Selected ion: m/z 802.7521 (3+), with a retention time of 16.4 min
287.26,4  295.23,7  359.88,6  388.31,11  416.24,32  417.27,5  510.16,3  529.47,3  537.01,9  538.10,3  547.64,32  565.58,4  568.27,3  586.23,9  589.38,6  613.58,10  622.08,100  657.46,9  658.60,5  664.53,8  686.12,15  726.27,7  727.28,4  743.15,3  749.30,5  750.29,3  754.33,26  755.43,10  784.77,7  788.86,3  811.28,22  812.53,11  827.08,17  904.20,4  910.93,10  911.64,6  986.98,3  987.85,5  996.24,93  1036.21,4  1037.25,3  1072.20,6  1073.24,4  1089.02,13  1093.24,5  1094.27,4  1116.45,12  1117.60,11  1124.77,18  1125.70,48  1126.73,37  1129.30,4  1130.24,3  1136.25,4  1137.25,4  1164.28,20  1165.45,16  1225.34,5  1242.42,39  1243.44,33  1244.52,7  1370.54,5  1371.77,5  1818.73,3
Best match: [+229.1629]-GEPGSAGPQGPPGPSGEEGK[+229.1629]R, 98%
Modifications: a TMT 6/10/11-plex tag on the N-terminus and a TMT 6/10/11-plex tag on K20; Elemental formula: C96[13C]8H166N28[15N]2O35; Mass error: +0.2 ppm; Share of listed intensity explained: 50%; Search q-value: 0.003; Taxon: Homo sapiens; Neutral mass: 2405.234 Da
Annotation: {"y10²⁺": 622.08, "y19²⁺": 996.24, "y10": 1242.42, "y10 iso1": 1243.44, "b2": 416.24, "y13-H2O²⁺ or y13-NH3²⁺": 754.33, "y14²⁺": 811.28, "b20²⁺": 1116.45, "a2": 388.31, "b5": 657.46, "y19³⁺": 664.53, "y3²⁺": 295.23, "y4²⁺": 359.88, "y3": 589.38, "b5 iso1": 658.60, "b2 iso1": 417.27, "b1": 287.26, "y19-H2O²⁺": 986.98}

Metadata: The sample was obtained from Homo sapiens. Experimental condition: run type: fraction series; material: hiPSC-derived pancreatic endocrine cells and adult pancreatic islets (mixed in TMT pool); extract: basic pH reversed-phase peptide fraction. The sample was digested using trypsin. Recorded with CID fragmentation (instrument: Orbitrap Fusion). Fragment masses are of low resolution, good to about 0.5 m/z.